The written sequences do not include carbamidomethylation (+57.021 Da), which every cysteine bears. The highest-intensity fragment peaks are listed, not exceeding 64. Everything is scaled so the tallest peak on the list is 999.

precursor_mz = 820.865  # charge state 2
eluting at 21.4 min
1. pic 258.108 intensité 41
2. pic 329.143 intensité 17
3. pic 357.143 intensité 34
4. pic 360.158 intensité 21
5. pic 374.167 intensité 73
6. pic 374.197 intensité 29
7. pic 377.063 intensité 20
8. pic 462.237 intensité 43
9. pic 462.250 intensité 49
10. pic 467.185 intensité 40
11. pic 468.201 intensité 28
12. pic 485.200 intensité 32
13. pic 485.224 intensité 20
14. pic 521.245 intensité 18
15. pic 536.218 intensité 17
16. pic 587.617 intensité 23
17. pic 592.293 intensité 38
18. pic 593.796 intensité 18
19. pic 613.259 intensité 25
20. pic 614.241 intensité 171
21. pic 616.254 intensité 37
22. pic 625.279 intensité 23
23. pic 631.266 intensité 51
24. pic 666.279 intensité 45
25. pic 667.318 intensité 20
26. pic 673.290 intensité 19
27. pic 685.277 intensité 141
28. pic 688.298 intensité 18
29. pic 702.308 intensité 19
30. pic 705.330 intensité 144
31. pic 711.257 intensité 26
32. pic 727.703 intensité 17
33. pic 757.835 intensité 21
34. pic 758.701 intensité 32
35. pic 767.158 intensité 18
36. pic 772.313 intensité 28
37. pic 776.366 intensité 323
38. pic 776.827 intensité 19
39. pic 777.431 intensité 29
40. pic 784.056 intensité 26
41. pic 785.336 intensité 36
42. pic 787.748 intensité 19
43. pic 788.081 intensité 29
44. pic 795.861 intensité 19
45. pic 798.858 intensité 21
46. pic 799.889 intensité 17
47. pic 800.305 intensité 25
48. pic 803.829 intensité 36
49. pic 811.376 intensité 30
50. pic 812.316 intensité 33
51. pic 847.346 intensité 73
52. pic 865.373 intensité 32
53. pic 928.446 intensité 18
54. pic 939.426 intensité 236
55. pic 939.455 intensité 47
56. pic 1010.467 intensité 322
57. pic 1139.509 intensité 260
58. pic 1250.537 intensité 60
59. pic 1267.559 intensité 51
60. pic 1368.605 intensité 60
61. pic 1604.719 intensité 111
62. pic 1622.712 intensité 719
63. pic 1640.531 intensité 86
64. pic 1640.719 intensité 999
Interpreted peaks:
462.250	y3 +TWR
705.330	y5 +NE
776.366	y6 +A
939.426	y7 +Y
1010.467	y8 +A
1139.509	y9 +E
1267.559	y10 +Q
1368.605	y11 +T
374.167	b4
631.266	b6 +QE
702.308	b7 +A
865.373	b8 +Y
688.298	y5-NH3
1250.537	y10-NH3
625.279	y10-H2O^2
357.143	b4-NH3
485.200	b5-NH3
613.259	b6-H2O
614.241	b6-NH3
685.277	b7-NH3
847.346	b8-H2O
1640.719	precursor
258.108	QE internal
329.143	QEA internal
Candidate sequences:
#1 QGSTQEAYANETWR (prob. 99%)
Modified residues: none
Calculated monoisotopic mass: 1639.7227 Da
Explained intensity: 63%
Cleavages seen: 8 of 13
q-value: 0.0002
Protein match: Lysine/arginine/ornithine-binding periplasmic protein (argT, P09551)
Measured neutral mass: 1639.715 Da
Specificity: one end was not made by the enzyme

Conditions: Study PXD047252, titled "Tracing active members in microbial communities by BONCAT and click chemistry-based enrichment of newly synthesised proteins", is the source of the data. Species listed for the study: Saccharomyces cerevisiae and Escherichia coli str. K-12 substr. W3110. Sample conditions: extract: newly synthesised protein eluate (amino acid-blocked streptavidin beads). Digestion: trypsin. MS/MS acquired on Bruker Daltonics timsTOF series.